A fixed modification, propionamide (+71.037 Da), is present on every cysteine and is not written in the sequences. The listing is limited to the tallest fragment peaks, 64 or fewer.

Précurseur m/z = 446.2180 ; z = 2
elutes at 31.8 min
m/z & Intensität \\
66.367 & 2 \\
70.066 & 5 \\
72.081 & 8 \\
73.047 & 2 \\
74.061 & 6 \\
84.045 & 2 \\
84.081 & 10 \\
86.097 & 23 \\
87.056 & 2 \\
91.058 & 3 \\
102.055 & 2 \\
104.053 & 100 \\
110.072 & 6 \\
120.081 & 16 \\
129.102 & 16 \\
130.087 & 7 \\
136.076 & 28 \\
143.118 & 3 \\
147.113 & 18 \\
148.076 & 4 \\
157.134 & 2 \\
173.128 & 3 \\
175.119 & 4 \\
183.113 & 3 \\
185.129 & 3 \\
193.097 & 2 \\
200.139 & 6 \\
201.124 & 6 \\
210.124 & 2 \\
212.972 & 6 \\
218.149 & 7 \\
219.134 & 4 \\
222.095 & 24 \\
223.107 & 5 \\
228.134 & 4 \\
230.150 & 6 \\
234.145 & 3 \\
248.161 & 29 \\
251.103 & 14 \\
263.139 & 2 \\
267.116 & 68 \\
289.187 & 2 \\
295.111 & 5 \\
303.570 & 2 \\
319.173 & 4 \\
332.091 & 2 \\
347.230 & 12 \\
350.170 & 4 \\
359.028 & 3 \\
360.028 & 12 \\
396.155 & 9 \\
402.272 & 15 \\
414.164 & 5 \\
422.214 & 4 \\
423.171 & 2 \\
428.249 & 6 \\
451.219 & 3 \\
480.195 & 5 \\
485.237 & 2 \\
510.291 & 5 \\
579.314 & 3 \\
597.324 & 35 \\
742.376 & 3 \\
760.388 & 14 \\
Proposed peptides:
* MYSYVTK (very strong, 99%)
Theoretical neutral mass: 890.4208 Da; Precursor error: +0.7 ppm; Intensity explained: 69%; Bond coverage: 6 of 6; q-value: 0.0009; Measured neutral mass: 890.421 Da; Order taken from the database: none
Identified fragments: 104.053 is immonium M, 267.116 is a2+, 597.324 is y5+, 248.161 is y2+, 136.076 is immonium Y, 147.113 is y1+, 129.102 is y1-H2O+, 760.388 is y6+, 251.103 is int YS, 347.230 is y3+, 84.081 is immonium K-NH3, 396.155 is int YSY-H2O, 72.081 is immonium V, 130.087 is y1-NH3+, 201.124 is int VT, 230.150 is y2-H2O+, 74.061 is immonium T, 510.291 is y4+, 295.111 is b2+, 223.107 is int YS-CO, 414.164 is int YSY, 350.170 is int SYV, 451.219 is int SYVT, 173.128 is int VT-CO, 579.314 is y5-H2O+, 742.376 is y6-H2O+, 183.113 is int VT-H2O, 263.139 is int YV

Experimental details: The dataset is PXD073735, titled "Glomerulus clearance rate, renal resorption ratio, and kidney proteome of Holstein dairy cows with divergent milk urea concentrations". Material from Bos taurus was analysed. The sample: strain: German Holstein; material: kidney cortex and medulla; medium: total mixed ration, 15% crude protein. Digest: trypsin. MS used: Q Exactive HF.